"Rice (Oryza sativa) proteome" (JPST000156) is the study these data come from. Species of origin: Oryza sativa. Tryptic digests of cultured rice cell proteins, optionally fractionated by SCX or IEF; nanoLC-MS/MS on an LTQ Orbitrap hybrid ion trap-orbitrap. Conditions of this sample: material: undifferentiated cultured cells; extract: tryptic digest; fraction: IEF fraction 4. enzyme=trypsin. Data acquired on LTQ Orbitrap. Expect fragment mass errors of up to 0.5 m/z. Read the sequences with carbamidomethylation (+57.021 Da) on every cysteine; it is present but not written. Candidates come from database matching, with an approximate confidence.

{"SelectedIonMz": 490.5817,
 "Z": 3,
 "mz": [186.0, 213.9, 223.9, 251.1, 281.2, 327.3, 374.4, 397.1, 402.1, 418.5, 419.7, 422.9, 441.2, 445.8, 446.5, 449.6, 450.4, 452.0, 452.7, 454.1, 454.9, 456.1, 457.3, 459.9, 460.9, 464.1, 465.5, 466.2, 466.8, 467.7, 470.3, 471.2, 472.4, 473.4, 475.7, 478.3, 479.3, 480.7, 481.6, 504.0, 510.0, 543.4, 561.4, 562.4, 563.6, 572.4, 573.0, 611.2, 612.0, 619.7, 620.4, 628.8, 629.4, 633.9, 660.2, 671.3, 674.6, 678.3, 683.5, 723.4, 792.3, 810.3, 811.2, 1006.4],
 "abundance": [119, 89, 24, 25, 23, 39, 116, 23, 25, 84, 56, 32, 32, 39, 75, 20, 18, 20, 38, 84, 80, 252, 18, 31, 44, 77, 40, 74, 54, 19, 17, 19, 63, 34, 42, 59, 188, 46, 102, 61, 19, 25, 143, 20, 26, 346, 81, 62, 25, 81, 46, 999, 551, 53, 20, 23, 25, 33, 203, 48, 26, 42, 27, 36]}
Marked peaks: {"y5": 561.4, "y7++": 374.4, "y11++": 572.4, "y12++": 628.8, "y13++": 678.3, "b2": 213.9, "b3": 327.3, "b7": 723.4, "b8": 810.3, "y12-H2O++": 619.7, "b8-H2O": 792.3, "a2": 186.0, "y5 isotope": 562.4, "b8 isotope": 811.2}
First choice: NVIHGSDSVDNGKK
Conf.: high, 99%
Next best: -
Modifications: none
Calculated monoisotopic mass: 1468.7270 Da
Precursor mass error: -2.5 ppm
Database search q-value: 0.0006
Neutral mass: 1468.723 Da
Order not shown by the fragments: H4-D7, D10-K14